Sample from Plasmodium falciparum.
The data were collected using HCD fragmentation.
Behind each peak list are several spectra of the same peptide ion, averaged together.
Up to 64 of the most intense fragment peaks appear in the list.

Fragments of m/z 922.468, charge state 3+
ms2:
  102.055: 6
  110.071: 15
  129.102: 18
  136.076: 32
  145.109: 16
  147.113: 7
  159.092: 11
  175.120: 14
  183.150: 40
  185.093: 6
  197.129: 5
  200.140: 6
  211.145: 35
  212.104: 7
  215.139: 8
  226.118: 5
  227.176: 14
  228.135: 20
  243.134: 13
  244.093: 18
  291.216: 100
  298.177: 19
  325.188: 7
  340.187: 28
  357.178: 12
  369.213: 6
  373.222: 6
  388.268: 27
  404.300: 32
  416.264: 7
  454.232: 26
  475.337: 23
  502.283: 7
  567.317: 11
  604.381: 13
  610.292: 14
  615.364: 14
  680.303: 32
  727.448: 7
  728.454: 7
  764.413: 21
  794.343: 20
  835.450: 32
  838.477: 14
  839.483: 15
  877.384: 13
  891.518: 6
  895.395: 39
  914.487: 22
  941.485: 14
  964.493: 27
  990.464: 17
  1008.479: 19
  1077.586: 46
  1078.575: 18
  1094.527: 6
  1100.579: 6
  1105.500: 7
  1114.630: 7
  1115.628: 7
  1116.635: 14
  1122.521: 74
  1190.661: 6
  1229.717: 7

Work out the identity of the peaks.
- y1, 291.22
- y2, 404.30
- y3, 475.34
- y4, 604.38
- y5, 764.41
- y6, 835.45
- y7, 964.49
- y8, 1077.59
- y9, 1190.66
- b4, 680.30
- b5, 794.34
- b6, 895.40
- b7, 1008.48
- b8, 1122.52
- b6-H2O, 877.38
- b7-H2O, 990.46
- b8-NH3, 1105.50
- a8, 1094.53
- PL-CO internal, 183.15
- TL-H2O internal, 197.13
- LN-CO internal, 200.14
- PL internal, 211.15
- NP internal, 212.10
- TL internal, 215.14
- IL internal, 227.18
- LN internal, 228.14
- LE internal, 243.13
- EN internal, 244.09
- LNP internal, 325.19
- PLE internal, 340.19
- LEN internal, 357.18
- NPLE internal, 454.23
- PLENI internal, 567.32
- immonium E, 102.06
- immonium Y, 136.08
- tag ion, 145.11
- y8 iso1, 1078.58

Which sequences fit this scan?
[iTRAQ4plex]-ENYENTLNPLENILEAC[Carbamidomethyl]EAIK[iTRAQ4plex] 0.99

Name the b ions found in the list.
b4, b5, b6, b7 and b8.

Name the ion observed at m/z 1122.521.
The annotation at m/z 1122.521 is b8, which stands for the first 8 residues (ENYENTLN), charge 1+.